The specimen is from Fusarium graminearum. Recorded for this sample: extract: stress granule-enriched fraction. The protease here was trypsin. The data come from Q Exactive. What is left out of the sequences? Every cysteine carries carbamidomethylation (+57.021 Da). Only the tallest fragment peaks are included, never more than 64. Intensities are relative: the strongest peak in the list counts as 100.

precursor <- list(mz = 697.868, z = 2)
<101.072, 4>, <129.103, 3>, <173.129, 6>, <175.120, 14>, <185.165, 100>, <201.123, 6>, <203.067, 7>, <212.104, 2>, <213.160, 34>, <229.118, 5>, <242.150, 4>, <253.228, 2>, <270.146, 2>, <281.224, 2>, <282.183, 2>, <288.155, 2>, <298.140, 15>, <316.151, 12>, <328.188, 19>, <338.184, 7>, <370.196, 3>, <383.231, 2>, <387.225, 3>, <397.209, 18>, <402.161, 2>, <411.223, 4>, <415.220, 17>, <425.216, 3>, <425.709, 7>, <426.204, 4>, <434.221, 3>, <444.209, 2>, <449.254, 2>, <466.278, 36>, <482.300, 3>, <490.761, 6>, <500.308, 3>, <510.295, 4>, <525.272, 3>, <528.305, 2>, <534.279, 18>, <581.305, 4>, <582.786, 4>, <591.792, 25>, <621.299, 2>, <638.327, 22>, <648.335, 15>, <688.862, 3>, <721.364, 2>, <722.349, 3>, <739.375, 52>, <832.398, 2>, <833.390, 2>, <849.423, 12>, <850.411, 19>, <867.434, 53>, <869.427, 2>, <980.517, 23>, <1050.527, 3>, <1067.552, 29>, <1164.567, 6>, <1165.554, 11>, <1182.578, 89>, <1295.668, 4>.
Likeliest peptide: VIDSLQTGDKYR
Conf.: firm, 99%
Modified residues: none | Matched intensity: 95% | Bonds covered: 11 of 11 | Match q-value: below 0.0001 | Protein match: Thioredoxin domain-containing protein (FUG_LOCUS343290, A0A4E9EDH4)
Peak annotations:
- a2, 185.165
- y10, 1182.578
- y7, 867.434
- y6, 739.375
- y3, 466.278
- b2, 213.160
- y9, 1067.552
- y10²⁺, 591.792
- y8, 980.517
- y5, 638.327
- b3, 328.188
- y7-NH3, 850.411
- y9²⁺, 534.279
- b4-H2O, 397.209
- b4, 415.220
- IDS-H2O internal, 298.140
- y11²⁺, 648.335
- y1, 175.120
- y7-H2O, 849.423
- IDS internal, 316.151
- y10-NH3, 1165.554
- y7-NH3²⁺, 425.709
- y2, 338.184
- DS internal, 203.067
- SL-CO internal, 173.129
- y10-H2O, 1164.567
- SL internal, 201.123
- y8²⁺, 490.761
- ID internal, 229.118
- y4, 581.305
- imm Q, 101.072
- y10-H2O²⁺, 582.786
- y11, 1295.668
- b5-H2O, 510.295
- LQ internal, 242.150
- y7²⁺, 434.221
- y7-H2O²⁺, 425.216
- y9-NH3, 1050.527
- y9-H2O²⁺, 525.272
- precursor-H2O²⁺, 688.862
- y6-NH3, 722.349
- a4, 387.225
- a5, 500.308
- b5, 528.305
- y6-H2O, 721.364
- y5-NH3, 621.299
- DSLQ internal, 444.209
- y3-NH3, 449.254
- QTGD internal, 402.161